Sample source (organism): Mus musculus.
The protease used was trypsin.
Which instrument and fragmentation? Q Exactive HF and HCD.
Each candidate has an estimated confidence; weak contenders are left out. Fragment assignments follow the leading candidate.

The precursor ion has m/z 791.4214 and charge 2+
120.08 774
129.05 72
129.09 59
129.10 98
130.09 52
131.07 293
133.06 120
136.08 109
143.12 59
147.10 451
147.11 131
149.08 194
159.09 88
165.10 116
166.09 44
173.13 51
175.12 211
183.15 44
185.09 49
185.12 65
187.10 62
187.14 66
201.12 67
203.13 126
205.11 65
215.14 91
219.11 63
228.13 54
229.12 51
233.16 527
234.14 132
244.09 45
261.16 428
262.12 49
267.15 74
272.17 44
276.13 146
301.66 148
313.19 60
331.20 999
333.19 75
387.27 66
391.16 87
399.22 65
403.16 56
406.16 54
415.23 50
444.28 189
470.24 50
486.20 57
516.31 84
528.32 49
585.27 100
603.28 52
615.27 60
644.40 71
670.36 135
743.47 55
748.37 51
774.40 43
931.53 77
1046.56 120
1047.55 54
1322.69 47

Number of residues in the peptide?
Number of residues: 14.

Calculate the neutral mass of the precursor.
1580.828 Da, obtained as 2 × (m/z − 1.00728).

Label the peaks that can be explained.
120.08  F immonium
129.10  y1-18
130.09  y1-17
147.11  y1
173.13  int. VT-28
185.09  int. PS
201.12  int. VT
233.16  a2
234.14  y2
244.09  int. QD
261.16  b2
276.13  int. FQ
313.19  y3-18
331.20  y3
391.16  int. FQD
403.16  int. DGMV
444.28  y4
644.40  y6
743.47  y7
931.53  y9

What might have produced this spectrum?
IFFQDGMVTVIPSK
Estimated confidence: 0.99